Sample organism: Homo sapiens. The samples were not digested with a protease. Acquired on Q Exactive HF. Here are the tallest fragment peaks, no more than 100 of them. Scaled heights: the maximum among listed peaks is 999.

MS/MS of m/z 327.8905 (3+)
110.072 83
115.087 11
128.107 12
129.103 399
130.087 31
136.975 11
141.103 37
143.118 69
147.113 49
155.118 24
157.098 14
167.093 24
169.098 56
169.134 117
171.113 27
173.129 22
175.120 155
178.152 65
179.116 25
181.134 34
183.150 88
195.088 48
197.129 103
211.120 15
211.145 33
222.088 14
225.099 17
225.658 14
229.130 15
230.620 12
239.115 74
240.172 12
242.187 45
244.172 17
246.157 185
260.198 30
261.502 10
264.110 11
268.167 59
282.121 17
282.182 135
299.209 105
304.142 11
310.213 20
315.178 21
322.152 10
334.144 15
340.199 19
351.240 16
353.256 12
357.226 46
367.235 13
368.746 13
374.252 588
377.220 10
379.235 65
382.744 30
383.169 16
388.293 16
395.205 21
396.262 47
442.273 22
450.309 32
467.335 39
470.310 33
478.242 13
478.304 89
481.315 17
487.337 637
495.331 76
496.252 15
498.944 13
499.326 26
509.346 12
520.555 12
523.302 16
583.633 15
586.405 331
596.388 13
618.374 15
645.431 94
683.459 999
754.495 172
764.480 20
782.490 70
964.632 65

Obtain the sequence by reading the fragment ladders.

The precursor is at m/z 327.8905, its charge is 3+, and its neutral mass is 980.650 Da.

Series: y; read from: C-terminus; start: water plus a proton (19.018):
y1 175.120: +156.102 = R
y2 246.157: +71.037 = A
y3 374.252: +128.095 = K
y4 487.337: +113.085 = L/I
y5 586.405: +99.068 = V
y6 683.459: +97.054 = P
y7 754.495: +71.036 = A
Mass difference, last y ion to MH+: 227.16 = a gap consistent with K + V

b ladder, starting at 1.007 for a proton, read from the N-terminus:
b? 299.209: +298.202 = an unresolved gap
b? 396.262: +97.053 = P
b? 495.331: +99.069 = V

From these steps alone: [gap 227.16]APVLKAR. L = Leu or Ile.

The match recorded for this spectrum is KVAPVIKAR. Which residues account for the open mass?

227.16 = KV (calculated 227.163)
The whole peptide comes to 980.649 Da, against 980.650 measured.

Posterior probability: 99%
Fragment annotation: {"141.103": "b3-H2O++", "143.118": "int(VA-CO)", "169.098": "int(AP)", "169.134": "int(PV-CO)", "171.113": "int(VA)", "175.120": "y1", "179.116": "y3-NH3++", "197.129": "int(PV)", "211.145": "b2-NH3", "229.130": "y2-NH3", "242.187": "int(IK)", "244.172": "y4++", "246.157": "y2", "268.167": "int(VAP)", "282.182": "b3-NH3", "299.209": "b3", "310.213": "int(PVI)", "357.226": "y3-NH3", "367.235": "int(VAPV)", "374.252": "y3", "379.235": "b4-NH3", "396.262": "b4", "467.335": "a5", "470.310": "y4-NH3", "478.304": "b5-NH3", "487.337": "y4", "495.331": "b5", "509.346": "int(PVIKA)", "586.405": "y5", "683.459": "y6", "754.495": "y7"}